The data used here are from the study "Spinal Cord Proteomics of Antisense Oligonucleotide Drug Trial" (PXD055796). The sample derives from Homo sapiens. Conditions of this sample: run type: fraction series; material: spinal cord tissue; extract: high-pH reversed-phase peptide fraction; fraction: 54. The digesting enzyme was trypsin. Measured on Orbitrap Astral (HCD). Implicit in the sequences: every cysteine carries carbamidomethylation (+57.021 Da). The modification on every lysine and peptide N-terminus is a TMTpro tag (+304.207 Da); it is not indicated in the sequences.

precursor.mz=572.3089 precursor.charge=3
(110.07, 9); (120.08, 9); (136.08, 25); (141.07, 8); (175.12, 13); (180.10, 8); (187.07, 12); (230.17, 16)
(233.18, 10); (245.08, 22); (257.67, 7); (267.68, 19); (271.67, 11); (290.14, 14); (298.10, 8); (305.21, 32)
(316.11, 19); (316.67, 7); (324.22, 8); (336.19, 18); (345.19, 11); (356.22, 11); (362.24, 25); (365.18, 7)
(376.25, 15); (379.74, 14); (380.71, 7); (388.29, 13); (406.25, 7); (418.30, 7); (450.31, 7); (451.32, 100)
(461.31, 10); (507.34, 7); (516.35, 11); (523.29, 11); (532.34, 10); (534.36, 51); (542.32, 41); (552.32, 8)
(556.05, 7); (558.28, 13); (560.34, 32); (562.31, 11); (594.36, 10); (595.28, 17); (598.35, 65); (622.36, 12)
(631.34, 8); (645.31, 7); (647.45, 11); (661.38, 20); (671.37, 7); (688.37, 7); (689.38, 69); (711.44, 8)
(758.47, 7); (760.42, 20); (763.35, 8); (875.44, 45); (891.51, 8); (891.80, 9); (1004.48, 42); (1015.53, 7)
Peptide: GPTEADELM(ox)K (0.99)
Mods: oxidation on M9
Calculated mass: 1713.9104 Da
Precursor mass error: -3.2 ppm
Share of listed intensity explained: 59%
Backbone bonds with an ion: 8 of 9
From protein: Glucose-6-phosphate 1-dehydrogenase (G6PD, P11413)
Position in protein: 488-497
Species: Homo sapiens
Residues whose order the peaks leave open: P2-T3
Labelled peaks:
m/z 187.07: int(AD)
m/z 245.08: int(DE)
m/z 298.10: int(EAD-18)
m/z 305.21: intact tag
m/z 316.11: int(EAD)
m/z 324.22: y3-64(2+)
m/z 356.22: y3(2+)
m/z 362.24: b1
m/z 451.32: y1
m/z 532.34: a3
m/z 534.36: y2-64
m/z 542.32: b3-18
m/z 560.34: b3
m/z 598.35: y2
m/z 647.45: y3-64
m/z 671.37: b4-18
m/z 689.38: b4
m/z 711.44: y3
m/z 760.42: b5
m/z 875.44: b6
m/z 891.51: y5-64
m/z 1004.48: b7